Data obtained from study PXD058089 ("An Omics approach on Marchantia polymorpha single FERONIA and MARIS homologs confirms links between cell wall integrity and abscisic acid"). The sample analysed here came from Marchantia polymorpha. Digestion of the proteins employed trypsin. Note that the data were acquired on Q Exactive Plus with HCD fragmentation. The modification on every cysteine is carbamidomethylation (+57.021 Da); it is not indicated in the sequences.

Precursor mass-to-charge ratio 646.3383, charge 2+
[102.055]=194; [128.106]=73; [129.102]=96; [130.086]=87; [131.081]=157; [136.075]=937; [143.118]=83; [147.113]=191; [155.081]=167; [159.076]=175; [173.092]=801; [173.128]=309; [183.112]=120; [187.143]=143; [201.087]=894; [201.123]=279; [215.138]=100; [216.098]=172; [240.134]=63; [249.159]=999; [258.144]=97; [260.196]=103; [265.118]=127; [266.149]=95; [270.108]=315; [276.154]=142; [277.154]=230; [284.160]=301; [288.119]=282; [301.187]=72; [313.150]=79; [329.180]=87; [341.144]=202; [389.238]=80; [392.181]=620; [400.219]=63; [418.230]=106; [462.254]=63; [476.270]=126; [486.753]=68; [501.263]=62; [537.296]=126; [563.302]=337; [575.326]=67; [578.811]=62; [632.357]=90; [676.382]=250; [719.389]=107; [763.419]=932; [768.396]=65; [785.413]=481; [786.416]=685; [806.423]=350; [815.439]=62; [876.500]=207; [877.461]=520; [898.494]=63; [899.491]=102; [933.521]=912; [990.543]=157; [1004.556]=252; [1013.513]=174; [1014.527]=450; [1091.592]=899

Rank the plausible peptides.
AESAGLSLSSIEK
Reliability: 0.99

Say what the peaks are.
- 763.42: y7
- 933.52: y9
- 1091.59: y11
- 201.09: b2
- 173.09: a2
- 563.30: y5
- 270.11: b3-H2O
- 288.12: b3
- 1004.56: y10
- 676.38: y6
- 876.50: y8
- 341.14: b4-H2O
- 102.06: imm E
- 147.11: y1
- 159.08: int(SA)
- 216.10: int(SAG)
- 131.08: int(SA-CO)
- 276.15: y2
- 537.30: y11-H2O++
- 476.27: y4
- 258.14: y2-H2O
- 129.10: y1-H2O
- 329.18: int(SAGL)
- 130.09: y1-NH3
- 389.24: y3
Likely also present: VTTLASSGLSDLK (2+, m/z 646.36): b2 201.12, y2 260.20, y4 462.25, y6 632.36, y7 719.39, y8 806.42, y9 877.46, y10 990.54